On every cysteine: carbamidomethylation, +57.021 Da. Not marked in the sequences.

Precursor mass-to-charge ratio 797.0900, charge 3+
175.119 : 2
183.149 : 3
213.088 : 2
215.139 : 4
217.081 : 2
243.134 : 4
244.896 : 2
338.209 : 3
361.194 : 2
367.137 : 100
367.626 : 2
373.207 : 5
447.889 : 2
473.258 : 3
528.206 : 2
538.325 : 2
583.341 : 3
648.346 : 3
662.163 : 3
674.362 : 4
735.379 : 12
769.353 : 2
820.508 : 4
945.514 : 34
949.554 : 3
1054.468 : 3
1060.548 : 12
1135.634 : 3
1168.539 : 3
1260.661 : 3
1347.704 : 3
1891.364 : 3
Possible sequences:
#1 ELLASLTQCLTVDPLSTSVWR (confidence 90%)
Mods: only the fixed ones
Formula: C105H173N27O34S
Precursor mass error: +5.1 ppm
Cleavages seen: 8 of 20
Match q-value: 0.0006
Taxon: Mus musculus
Observed mass: 2388.248 Da
Explained peaks:
| m/z | ion |
|---|---|
| 175.119 | y1 |
| 215.139 | a2 |
| 243.134 | b2 |
| 338.209 | b3-H2O |
| 361.194 | y2 |
| 373.207 | internal-ASLT |
| 473.258 | y8++ |
| 648.346 | y5 |
| 735.379 | y6 |
| 945.514 | y8 |
| 1060.548 | y9 |
| 1260.661 | y11 |

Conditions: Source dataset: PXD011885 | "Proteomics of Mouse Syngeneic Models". Derived from Mus musculus. Recorded for this sample: strain: EMT6; tumor type: breast cancer; extract: membrane-enriched fraction. Enzymatic digestion was performed using trypsin. For these measurements the instrument was Q Exactive and fragmentation was done by HCD.